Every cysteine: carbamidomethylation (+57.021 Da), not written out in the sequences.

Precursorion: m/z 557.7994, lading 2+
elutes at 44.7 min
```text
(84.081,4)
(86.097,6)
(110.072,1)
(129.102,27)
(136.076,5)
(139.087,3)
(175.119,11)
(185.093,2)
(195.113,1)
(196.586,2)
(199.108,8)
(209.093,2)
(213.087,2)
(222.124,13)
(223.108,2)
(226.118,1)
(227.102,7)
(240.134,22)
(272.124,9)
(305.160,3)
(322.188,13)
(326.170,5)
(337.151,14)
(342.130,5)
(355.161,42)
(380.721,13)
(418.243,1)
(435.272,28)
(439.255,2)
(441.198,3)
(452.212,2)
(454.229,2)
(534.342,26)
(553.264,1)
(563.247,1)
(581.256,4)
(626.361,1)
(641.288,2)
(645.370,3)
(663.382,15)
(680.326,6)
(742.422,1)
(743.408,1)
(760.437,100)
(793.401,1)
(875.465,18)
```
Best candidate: [-17.0265]-QKDPEVLFR
Assignment confidence: high, 99%
Chemical formula: C51H79N13O15
Theoretical neutral mass: 1113.5819 Da
Precursor error: +2.1 ppm
Cleavages seen: 7 of 8
From protein: Uncharacterized protein (SMACR_01567, A0A8S9A1I9)
Position in protein: 748-756
Species: Sordaria macrospora
Precursor neutral mass: 1113.584 Da
Stretches of unproven order: Q1-K2
Ions assigned:
```text
(84.081,4) Imm-K-17
(86.097,6) Imm-L/I
(110.072,1) unassigned
(129.102,27) unassigned
(136.076,5) unassigned
(139.087,3) unassigned
(175.119,11) y1
(185.093,2) int. DP-28
(195.113,1) unassigned
(196.586,2) unassigned
(199.108,8) int. PE-28
(209.093,2) int. PE-18
(213.087,2) int. DP
(222.124,13) b2-18
(223.108,2) b2-17
(226.118,1) unassigned
(227.102,7) int. PE
(240.134,22) b2
(272.124,9) unassigned
(305.160,3) y2-17
(322.188,13) y2
(326.170,5) int. PEV
(337.151,14) b3-18
(342.130,5) int. DPE
(355.161,42) b3
(380.721,13) y6^2
(418.243,1) y3-17
(435.272,28) y3
(439.255,2) int. PEVL
(441.198,3) int. DPEV
(452.212,2) b4
(454.229,2) unassigned
(534.342,26) y4
(553.264,1) a5
(563.247,1) b5-18
(581.256,4) b5
(626.361,1) unassigned
(641.288,2) unassigned
(645.370,3) y5-18
(663.382,15) y5
(680.326,6) b6
(742.422,1) y6-18
(743.408,1) y6-17
(760.437,100) y6
(793.401,1) b7
(875.465,18) y7
```

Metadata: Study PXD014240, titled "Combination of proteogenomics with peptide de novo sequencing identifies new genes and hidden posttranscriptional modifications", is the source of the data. The sample comes from Sordaria macrospora. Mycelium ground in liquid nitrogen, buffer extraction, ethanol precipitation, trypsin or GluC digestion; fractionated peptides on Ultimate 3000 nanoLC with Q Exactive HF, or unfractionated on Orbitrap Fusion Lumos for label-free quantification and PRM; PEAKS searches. Peptides were produced with trypsin as the protease.